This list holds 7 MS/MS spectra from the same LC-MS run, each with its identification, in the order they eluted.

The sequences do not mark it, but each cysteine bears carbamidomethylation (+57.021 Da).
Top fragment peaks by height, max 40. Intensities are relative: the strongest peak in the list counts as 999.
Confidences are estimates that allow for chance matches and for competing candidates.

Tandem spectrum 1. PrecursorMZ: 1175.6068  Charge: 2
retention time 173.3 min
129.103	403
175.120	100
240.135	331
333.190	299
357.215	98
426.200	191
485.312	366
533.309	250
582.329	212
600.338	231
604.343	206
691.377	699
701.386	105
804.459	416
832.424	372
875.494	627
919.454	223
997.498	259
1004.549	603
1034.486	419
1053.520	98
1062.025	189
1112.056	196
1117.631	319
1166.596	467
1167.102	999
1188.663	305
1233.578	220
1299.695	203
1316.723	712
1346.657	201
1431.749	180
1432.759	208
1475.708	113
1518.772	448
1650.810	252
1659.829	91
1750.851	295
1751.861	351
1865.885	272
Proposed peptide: KVEKDTMSDQALEALSASLGTR
Confidence in the match: very strong
Fragment assignments: 1167.10 precursor-NH3(2+), 1316.72 y13, 691.38 y7, 875.49 y9, 1004.55 y10, 1166.60 precursor-H2O(2+), 1518.77 y15, 1034.49 b9, 804.46 y8, 832.42 b7, 485.31 b4, 1751.86 y17 iso1, 1117.63 y11, 1188.66 y12, 333.19 y3, 1750.85 y17, 1865.89 y18, 997.50 y19(2+), 533.31 y5, 600.34 b5, 919.45 b8, 1233.58 b11, 582.33 b5-H2O, 1432.76 y14 iso1, 604.34 y6, 1299.70 y13-NH3, 1346.66 b12, 1062.03 y20(2+), 1431.75 y14, 1475.71 b13, 701.39 b6, 175.12 y1, 1053.52 y20-NH3(2+), 357.22 b3, 1659.83 b15

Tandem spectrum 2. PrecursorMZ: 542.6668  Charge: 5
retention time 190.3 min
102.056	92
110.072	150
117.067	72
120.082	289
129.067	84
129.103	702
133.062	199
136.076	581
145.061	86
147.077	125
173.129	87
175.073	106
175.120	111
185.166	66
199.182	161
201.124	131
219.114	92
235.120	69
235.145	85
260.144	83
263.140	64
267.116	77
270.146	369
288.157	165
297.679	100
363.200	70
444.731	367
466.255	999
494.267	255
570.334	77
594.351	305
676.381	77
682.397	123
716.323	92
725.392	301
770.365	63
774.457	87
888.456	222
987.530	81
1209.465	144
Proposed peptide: SSLLGSGDWHQYYDIVYMKPHGR
Confidence in the match: strong
Fragment assignments: 466.26 y4, 136.08 imm(Y), 270.15 b3-H2O, 444.73 y7(2+), 594.35 y5, 725.39 y6, 494.27 y8(2+), 888.46 y7, 288.16 b3, 110.07 imm(H), 201.12 internal SL, 147.08 a2, 175.12 y1, 175.07 b2, 297.68 y5(2+), 173.13 internal SL-CO, 145.06 internal GS, 235.15 internal VY-CO, 260.14 internal MK, 987.53 y8, 117.07 internal GS-CO, 363.20 y6(2+), 235.12 internal PH, 263.14 internal VY, 770.37 y19(3+)

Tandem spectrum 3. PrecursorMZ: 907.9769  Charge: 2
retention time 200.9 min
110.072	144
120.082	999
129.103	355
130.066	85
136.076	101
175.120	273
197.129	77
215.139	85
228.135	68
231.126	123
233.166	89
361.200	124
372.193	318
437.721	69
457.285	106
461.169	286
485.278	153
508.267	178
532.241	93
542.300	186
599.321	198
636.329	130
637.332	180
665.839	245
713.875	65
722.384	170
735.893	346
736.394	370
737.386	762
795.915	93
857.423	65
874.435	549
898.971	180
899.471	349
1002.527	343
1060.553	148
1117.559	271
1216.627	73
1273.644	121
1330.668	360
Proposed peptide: [-17.0265]-QIFLGGVDKHTQFWR
Confidence in the match: very strong
Fragment assignments: 120.08 imm(F), 874.44 y6, 1330.67 y11, 899.47 precursor-H2O(2+) iso1, 1002.53 y7, 372.19 b3, 175.12 y1, 1117.56 y8, 665.84 y11(2+), 599.32 b6, 542.30 b5, 637.33 y10(2+), 898.97 precursor-H2O(2+), 508.27 y3, 722.38 y12(2+), 485.28 b4, 1060.55 b10-H2O, 110.07 imm(H), 636.33 y4, 361.20 y2, 1273.64 y10, 457.29 a4, 795.92 y13(2+), 197.13 a2, 1216.63 y9, 228.14 internal LGG, 713.88 y12-NH3(2+)

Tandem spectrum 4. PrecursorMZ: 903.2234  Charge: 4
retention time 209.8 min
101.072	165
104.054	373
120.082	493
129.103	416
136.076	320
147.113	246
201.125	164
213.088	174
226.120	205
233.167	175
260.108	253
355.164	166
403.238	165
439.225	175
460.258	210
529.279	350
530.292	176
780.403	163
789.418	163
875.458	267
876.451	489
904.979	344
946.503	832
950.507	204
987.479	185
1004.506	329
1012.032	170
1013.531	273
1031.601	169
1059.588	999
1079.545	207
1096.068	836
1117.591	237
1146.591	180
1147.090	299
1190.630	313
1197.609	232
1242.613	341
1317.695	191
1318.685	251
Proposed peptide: LVTREEFAIMQTPAGELYDKSIIQSAQQDSIK
Confidence in the match: strong
Fragment assignments: 1059.59 b9, 1096.07 y20(2+), 946.50 b8, 120.08 imm(F), 876.45 y8, 129.10 y1-H2O, 104.05 imm(M), 1004.51 y9, 136.08 imm(Y), 1190.63 b10, 1147.09 b20(2+), 875.46 b7, 260.11 internal MQ, 1318.69 b11, 147.11 y1, 1117.59 y10, 226.12 internal PAG, 1317.70 y12, 987.48 y9-NH3, 1146.59 y21(2+), 530.29 b9(2+), 1012.03 y18(2+), 355.16 internal PAGE, 101.07 imm(Q), 201.13 internal VT, 789.42 y7

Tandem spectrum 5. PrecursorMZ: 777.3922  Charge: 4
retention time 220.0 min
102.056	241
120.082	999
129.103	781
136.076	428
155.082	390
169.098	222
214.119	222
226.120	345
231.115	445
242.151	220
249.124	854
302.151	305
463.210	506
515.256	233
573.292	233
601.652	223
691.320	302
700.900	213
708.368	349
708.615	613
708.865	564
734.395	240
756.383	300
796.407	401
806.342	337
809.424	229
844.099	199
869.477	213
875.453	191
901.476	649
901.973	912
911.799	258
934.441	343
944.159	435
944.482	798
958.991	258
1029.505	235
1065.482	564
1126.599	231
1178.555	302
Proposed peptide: EFPGFLENQKDPLAVDKIMKDLDQCR
Confidence in the match: strong
Fragment assignments: 120.08 imm(F), 901.97 y15(2+) iso1, 249.12 a2, 901.48 y15(2+), 708.62 y24(4+) iso1, 1065.48 y8, 708.87 y24(4+) iso2, 463.21 y3, 944.16 y24(3+), 796.41 y13(2+), 155.08 internal PG, 708.37 y24(4+), 934.44 b8, 806.34 y6, 302.15 internal FPG, 691.32 y5, 1178.56 y9, 911.80 y23(3+), 958.99 y16(2+), 102.06 a1

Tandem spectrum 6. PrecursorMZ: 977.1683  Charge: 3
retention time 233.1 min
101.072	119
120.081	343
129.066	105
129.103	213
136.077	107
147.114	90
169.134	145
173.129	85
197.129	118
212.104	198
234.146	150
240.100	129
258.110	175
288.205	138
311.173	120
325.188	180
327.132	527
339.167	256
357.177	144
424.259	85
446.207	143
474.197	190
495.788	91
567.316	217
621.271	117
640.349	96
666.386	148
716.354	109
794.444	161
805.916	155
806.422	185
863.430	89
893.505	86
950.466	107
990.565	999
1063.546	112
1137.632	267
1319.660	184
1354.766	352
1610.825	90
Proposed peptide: NKSGSLEFSIAGQPNDFFPVQVSFVSK
Confidence in the match: very strong
Fragment assignments: 990.57 y9, 327.13 internal PND, 120.08 imm(F), 1137.63 y10, 567.32 y5, 129.10 y1-H2O, 212.10 internal PN, 474.20 internal PNDF, 806.42 y14(2+) iso1, 1319.66 b13, 325.19 y6-NH3(2+), 794.44 y7, 805.92 y14(2+), 234.15 y2, 666.39 y6, 169.13 internal PV-CO, 101.07 imm(Q), 197.13 internal PV, 621.27 internal PNDFF, 1063.55 b10, 716.35 b7, 950.47 b9, 129.07 internal AG, 495.79 y9(2+), 1610.83 y14, 147.11 y1, 863.43 b8, 893.51 y8, 424.26 internal PVQV

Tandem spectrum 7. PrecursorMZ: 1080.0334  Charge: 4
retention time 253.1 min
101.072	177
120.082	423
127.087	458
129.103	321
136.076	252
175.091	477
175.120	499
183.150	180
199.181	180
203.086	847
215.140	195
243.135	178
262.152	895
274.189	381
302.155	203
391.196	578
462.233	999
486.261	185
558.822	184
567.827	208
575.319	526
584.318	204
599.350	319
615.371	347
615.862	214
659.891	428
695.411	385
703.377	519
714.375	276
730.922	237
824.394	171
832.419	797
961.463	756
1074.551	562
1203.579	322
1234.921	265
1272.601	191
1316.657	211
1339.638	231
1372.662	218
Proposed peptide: AMVSNAQLDNEKTNFMYQVDTLKDMLLELEEQLAESR
Confidence in the match: strong
Fragment assignments: 462.23 y4, 262.15 y2, 203.09 b2, 832.42 y7, 961.46 y8, 391.20 y3, 1074.55 y9, 575.32 y5, 703.38 y6, 175.12 y1, 175.09 a2, 120.08 imm(F), 136.08 imm(Y), 302.16 b3, 215.14 internal TL, 243.14 internal LE, 101.07 imm(Q)

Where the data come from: The sample was sourced from Homo sapiens. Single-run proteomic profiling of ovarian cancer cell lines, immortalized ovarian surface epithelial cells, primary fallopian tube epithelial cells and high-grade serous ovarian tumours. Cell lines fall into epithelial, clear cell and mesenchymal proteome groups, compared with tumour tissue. Recorded for this sample: material: cell line; strain: OVCA433. Peptides were generated by digestion with trypsin. Fragmentation mode: HCD.